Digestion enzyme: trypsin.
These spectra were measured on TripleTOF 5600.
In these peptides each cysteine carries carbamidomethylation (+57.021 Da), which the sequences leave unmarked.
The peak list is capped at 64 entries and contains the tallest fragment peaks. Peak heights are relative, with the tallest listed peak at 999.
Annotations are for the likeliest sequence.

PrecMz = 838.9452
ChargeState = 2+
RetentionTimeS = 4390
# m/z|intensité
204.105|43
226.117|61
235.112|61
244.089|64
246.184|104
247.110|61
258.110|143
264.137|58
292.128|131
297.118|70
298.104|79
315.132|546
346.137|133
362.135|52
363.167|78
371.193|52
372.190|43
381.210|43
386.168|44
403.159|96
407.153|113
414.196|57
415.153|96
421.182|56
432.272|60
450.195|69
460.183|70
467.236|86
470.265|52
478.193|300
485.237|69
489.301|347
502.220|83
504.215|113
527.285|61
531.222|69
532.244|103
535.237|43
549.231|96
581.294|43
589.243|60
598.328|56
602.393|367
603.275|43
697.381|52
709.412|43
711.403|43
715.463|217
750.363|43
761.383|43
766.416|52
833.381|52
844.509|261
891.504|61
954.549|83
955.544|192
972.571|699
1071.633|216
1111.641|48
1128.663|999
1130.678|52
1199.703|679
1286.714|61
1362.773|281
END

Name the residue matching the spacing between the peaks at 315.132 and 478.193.
Measured gap 163.061 versus residue mass 163.063: a match to tyrosine (Y).

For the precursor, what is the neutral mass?
Taking the proton mass 1.00728 off the m/z and then multiplying by 2 gives 1675.876 Da.

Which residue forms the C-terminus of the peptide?
Lysine [K].

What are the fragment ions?
| m/z | ion |
|---|---|
| 1128.663 | y11+ |
| 972.571 | y9+ |
| 1199.703 | y12+ |
| 315.132 | b3+ |
| 602.393 | y6+ |
| 489.301 | y5+ |
| 478.193 | b4+ |
| 1362.773 | y13+ |
| 844.509 | y8+ |
| 715.463 | y7+ |
| 1071.633 | y10+ |
| 955.544 | y9-NH3+ |
| 258.110 | internal-QE |
| 292.128 | internal-QY |
| 407.153 | internal-DQY |
| 246.184 | y2+ |
| 549.231 | b5+ |
| 954.549 | y9-H2O+ |
| 298.104 | b3-NH3+ |
| 363.167 | internal-QYA |
| 460.183 | b4-H2O+ |
| 297.118 | b3-H2O+ |
| 531.222 | b5-H2O+ |
| 264.137 | internal-QY-CO |
| 414.196 | internal-GVQE |
| 470.265 | internal-VQEL |
| 833.381 | b8+ |
| 371.193 | internal-QEL |
| 1111.641 | y11-NH3+ |

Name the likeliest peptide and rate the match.
ADQYAGVQELLGSVVK (confidence 99%)